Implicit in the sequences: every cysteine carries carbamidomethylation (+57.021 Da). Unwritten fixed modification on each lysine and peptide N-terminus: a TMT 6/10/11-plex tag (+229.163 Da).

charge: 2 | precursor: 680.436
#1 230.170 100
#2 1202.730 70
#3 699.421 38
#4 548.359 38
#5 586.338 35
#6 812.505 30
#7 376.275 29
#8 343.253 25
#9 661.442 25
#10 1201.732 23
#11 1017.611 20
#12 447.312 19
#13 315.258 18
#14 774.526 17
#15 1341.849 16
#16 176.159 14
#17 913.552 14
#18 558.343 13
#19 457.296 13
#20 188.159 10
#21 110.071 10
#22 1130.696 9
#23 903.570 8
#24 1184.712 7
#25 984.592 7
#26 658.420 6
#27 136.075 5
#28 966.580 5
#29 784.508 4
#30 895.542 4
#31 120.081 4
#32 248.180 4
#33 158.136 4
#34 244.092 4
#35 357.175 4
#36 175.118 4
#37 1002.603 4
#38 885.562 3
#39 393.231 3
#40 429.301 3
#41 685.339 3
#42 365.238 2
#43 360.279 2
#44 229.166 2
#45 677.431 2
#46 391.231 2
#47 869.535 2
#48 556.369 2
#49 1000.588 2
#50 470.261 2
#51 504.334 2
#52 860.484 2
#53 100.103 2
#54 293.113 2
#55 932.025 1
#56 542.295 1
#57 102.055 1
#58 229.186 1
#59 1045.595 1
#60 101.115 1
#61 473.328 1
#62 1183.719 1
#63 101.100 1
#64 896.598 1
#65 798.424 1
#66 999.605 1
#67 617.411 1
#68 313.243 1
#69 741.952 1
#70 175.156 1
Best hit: LNELITAK (99%)
Backbone bonds with an ion: 7 of 7
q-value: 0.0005
From protein: E3 ubiquitin-protein ligase TRIM71-like (NEMVEDRAFT_v1g238127, A7RGQ9)
Protein's organism: Nematostella vectensis
Peak assignments: 376.28 is y_1 | 447.31 is y_2 | 548.36 is y_3 | 661.44 is y_4 | 774.53 is y_5 | 903.57 is y_6 | 1017.61 is y_7 | 343.25 is b_1 | 457.30 is b_2 | 586.34 is b_3 | 699.42 is b_4 | 812.51 is b_5 | 913.55 is b_6 | 984.59 is b_7 | 885.56 is y_6-18 | 999.61 is y_7-18 | 1000.59 is y_7-17 | 895.54 is b_6-18 | 966.58 is b_7-18 | 315.26 is a_1 | 429.30 is a_2 | 558.34 is a_3 | 784.51 is a_5 | 244.09 is int NE | 357.18 is int NEL | 470.26 is int NELI | 102.06 is immonium E | 230.17 is whole tag

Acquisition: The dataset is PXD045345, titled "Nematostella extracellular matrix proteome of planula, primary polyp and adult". The biological material was derived from Nematostella vectensis. The sample: material: decellularized mesoglea (extracellular matrix). Protease used: trypsin. What were the spectra measured on? Q Exactive.